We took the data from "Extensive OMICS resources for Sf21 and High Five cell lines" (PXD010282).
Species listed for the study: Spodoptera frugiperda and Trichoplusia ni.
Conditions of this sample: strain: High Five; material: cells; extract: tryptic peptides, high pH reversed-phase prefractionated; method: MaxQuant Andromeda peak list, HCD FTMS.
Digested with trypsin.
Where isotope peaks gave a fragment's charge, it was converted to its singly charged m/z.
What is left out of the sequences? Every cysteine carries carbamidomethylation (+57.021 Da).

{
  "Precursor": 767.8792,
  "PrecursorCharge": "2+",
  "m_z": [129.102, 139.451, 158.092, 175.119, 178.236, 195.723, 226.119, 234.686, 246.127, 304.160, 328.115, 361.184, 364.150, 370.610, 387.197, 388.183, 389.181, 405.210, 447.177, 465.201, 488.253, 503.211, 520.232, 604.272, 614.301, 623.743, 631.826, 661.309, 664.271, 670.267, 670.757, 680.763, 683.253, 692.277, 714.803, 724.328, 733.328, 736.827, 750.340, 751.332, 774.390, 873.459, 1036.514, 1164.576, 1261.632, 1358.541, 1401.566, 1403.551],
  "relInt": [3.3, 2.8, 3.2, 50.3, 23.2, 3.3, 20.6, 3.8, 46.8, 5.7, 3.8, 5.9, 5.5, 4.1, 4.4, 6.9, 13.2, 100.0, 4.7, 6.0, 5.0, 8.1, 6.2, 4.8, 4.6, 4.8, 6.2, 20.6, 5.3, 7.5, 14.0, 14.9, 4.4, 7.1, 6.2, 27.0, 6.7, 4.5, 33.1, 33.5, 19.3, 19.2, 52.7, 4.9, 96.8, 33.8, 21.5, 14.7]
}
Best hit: CIPQYVIGHYER
Reliability: 99%
Mods: only the fixed ones
Formula: C69H103N19O19S
Precursor mass error: +2.6 ppm
Intensity explained: 45%
Precursor neutral mass: 1533.744 Da
Residues the ladder does not order: C1-I2, H9-Y10
Labelled peaks:
| m/z | ion |
|---|---|
| 158.092 | y1-NH3+ |
| 175.119 | y1+ |
| 226.119 | internal-PQ |
| 246.127 | a2+ |
| 304.160 | y2+ |
| 389.181 | internal-PQY |
| 488.253 | internal-PQYV |
| 604.272 | y4+ |
| 661.309 | y5+ |
| 774.390 | y6+ |
| 873.459 | y7+ |
| 1036.514 | y8+ |
| 1164.576 | y9+ |
| 1261.632 | y10+ |